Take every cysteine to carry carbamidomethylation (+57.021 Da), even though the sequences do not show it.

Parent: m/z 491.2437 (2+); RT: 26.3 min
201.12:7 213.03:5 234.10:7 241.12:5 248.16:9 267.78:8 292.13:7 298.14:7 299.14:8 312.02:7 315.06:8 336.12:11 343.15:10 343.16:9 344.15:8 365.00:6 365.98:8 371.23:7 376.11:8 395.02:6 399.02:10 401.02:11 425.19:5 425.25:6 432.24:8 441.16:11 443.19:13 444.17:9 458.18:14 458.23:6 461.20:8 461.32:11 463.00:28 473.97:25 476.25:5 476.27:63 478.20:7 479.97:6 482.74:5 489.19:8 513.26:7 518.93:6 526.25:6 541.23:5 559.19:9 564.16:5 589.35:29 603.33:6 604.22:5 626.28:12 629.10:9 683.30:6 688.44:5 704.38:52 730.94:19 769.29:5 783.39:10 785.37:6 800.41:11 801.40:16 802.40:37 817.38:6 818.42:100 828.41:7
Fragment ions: 248.16 y2 +TK, 476.27 y4 +DL, 589.35 y5 +I, 704.38 y6 +D, 818.42 y7 +N, 800.41 y7-H2O, 801.40 y7-NH3, 376.11 b3-NH3, 489.19 b4-NH3, 604.22 b5-NH3, 817.38 b7-H2O, 482.74 precursor-NH3²⁺, 458.18 int NDID
Assignment: YNDIDLTK
Probability correct: 99%
Modifications: none; Molecular formula: C43H68N10O16; Calculated monoisotopic mass: 980.4815 Da; Precursor error: -8.8 ppm; Bond coverage: 5 of 7; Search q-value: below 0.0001; Source protein: Glutamate--cysteine ligase (GCLC, A0A3Q1MN33); Location: 349-356; Organism: Bos taurus; Neutral mass: 980.473 Da; Order not fixed by the main ion series: D5-L6, T7-K8

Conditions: The material is from Bos taurus. The enzyme used for digestion was trypsin. The mass spectrometer used for acquisition was timsTOF.